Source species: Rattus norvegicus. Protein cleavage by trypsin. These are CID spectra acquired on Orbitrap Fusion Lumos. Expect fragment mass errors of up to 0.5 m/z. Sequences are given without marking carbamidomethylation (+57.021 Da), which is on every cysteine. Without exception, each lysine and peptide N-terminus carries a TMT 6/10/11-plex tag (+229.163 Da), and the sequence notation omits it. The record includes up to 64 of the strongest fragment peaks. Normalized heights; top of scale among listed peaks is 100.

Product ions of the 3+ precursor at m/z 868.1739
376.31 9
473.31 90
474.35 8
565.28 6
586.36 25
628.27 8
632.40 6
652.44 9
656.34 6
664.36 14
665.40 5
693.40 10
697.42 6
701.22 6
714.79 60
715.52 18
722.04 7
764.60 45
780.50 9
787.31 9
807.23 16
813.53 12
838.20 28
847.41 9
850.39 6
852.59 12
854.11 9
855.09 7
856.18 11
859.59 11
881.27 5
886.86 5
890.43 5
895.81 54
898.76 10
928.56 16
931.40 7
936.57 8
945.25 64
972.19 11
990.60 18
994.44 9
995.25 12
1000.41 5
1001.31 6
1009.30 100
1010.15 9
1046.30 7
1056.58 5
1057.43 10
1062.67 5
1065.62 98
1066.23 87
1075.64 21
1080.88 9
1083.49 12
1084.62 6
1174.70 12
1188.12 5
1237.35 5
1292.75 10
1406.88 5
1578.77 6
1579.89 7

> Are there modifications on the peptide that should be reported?
No, none to report.

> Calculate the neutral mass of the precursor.
2601.500 Da, obtained as 3 × (m/z − 1.00728).

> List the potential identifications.
LVNHSPLPQNVVFDVQIPK
Match confidence: 0.99
Alternative assignments: none

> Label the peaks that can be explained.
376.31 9 y1
473.31 90 y2
474.35 8 y2 iso1
565.28 6 unassigned
586.36 25 y3
628.27 8 unassigned
632.40 6 unassigned
652.44 9 unassigned
656.34 6 b10-H2O++
664.36 14 unassigned
665.40 5 unassigned
693.40 10 b4
697.42 6 y4-NH3
701.22 6 unassigned
714.79 60 b11++
715.52 18 unassigned
722.04 7 unassigned
764.60 45 b12++
780.50 9 b5
787.31 9 unassigned
807.23 16 y12++
813.53 12 y5
838.20 28 b13++
847.41 9 unassigned
850.39 6 unassigned
852.59 12 unassigned
854.11 9 unassigned
855.09 7 unassigned
856.18 11 unassigned
859.59 11 b6-H2O
881.27 5 unassigned
886.86 5 unassigned
890.43 5 unassigned
895.81 54 b14++
898.76 10 unassigned
928.56 16 y6
931.40 7 unassigned
936.57 8 unassigned
945.25 64 b15++
972.19 11 unassigned
990.60 18 b7
994.44 9 unassigned
995.25 12 unassigned
1000.41 5 unassigned
1001.31 6 unassigned
1009.30 100 b16++
1010.15 9 unassigned
1046.30 7 unassigned
1056.58 5 b17-H2O++
1057.43 10 unassigned
1062.67 5 unassigned
1065.62 98 b17++
1066.23 87 unassigned
1075.64 21 y7
1080.88 9 unassigned
1083.49 12 unassigned
1084.62 6 unassigned
1174.70 12 y8
1188.12 5 unassigned
1237.35 5 unassigned
1292.75 10 unassigned
1406.88 5 unassigned
1578.77 6 unassigned
1579.89 7 unassigned

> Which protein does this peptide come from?
Inter-alpha-trypsin inhibitor heavy chain 2 (Itih2, A0A8I5ZVC4), residues 98 to 116.

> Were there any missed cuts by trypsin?
The peptide contains none.

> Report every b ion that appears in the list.
b4, b5, b7, b11, b12, b13, b14, b15, b16 and b17.